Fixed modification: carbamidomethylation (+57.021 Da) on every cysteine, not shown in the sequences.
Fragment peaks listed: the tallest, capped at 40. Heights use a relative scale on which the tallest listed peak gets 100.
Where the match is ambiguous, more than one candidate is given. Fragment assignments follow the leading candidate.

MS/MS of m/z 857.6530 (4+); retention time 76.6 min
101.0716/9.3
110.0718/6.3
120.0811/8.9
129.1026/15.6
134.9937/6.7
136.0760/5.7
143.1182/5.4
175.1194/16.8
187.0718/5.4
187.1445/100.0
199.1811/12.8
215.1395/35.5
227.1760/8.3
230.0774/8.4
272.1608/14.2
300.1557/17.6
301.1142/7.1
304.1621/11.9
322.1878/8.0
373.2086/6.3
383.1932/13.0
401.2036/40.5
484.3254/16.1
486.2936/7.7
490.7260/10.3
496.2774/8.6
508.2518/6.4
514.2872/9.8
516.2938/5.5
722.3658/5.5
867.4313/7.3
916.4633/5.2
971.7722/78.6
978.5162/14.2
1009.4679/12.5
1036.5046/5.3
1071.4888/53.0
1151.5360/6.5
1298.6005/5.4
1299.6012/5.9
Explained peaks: imm. Q at 101.07, imm. F at 120.08, imm. Y at 136.08, y1 at 175.12, GE internal at 187.07, a2 at 187.14, b2 at 215.14, b3 at 272.16, LGE internal at 300.16, y2 at 304.16, a4 at 373.21, b4-H2O at 383.19, b4 at 401.20, a5 at 486.29, y7 2+ at 490.73, b5-H2O at 496.28, b5 at 514.29, y24 3+ at 971.77, y25 3+ at 1009.47, y27 3+ at 1071.49
Candidate peptides:
#1 TLGEIPTYGLAGNREEQEELMDFERDEER selected as M+1 (prob. 0.90)
Modifications: none | Matched intensity: 74% | Backbone bonds with an ion: 7 of 28 | Source protein: U4/U6.U5 tri-snRNP-associated protein 1 (SART1, O43290) | Location: 562-590 | Measured neutral mass: 3426.583 Da (M+1 peak)

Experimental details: Source organism: Homo sapiens. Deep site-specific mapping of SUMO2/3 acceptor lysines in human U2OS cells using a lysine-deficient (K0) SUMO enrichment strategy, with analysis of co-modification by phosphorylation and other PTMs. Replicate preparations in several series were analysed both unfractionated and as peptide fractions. The sample: strain: U2OS; material: cells; method: Q Exactive HF. Proteins were subjected to digestion with trypsin. Frag. method: HCD.